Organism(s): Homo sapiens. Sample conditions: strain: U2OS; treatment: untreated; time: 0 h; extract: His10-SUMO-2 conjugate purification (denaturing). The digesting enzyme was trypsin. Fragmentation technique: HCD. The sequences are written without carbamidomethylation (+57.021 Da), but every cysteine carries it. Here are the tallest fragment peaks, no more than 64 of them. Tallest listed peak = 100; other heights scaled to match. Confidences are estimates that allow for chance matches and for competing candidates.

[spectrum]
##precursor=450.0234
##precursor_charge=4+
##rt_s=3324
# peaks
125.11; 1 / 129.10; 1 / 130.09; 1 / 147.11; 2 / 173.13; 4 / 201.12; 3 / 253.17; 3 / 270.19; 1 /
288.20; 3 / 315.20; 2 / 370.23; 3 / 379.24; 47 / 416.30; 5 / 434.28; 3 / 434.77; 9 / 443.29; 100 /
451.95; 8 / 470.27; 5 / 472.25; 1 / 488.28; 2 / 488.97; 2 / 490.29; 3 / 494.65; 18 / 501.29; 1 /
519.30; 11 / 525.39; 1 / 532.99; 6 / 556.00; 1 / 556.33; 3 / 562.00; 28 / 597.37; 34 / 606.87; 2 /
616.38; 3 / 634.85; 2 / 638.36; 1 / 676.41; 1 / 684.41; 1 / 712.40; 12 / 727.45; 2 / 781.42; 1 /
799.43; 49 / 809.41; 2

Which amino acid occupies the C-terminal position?
K, lysine.

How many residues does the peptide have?
Residues: 15.

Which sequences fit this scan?
LSDLRVIDLRAELRK (99%)

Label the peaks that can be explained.
147.11 is y1+; 416.30 is y3+; 616.38 is y5+; 443.29 is y7++; 606.87 is y10++; 494.65 is y12+++; 532.99 is y13+++; 562.00 is y14+++; 201.12 is b2+; 684.41 is b6+; 129.10 is y1-H2O+; 130.09 is y1-NH3+; 434.28 is y7-H2O++; 434.77 is y7-NH3++; 676.41 is y11-NH3++; 173.13 is a2+; 270.19 is internal-LR; 470.27 is internal-LRAE; 472.25 is internal-SDLR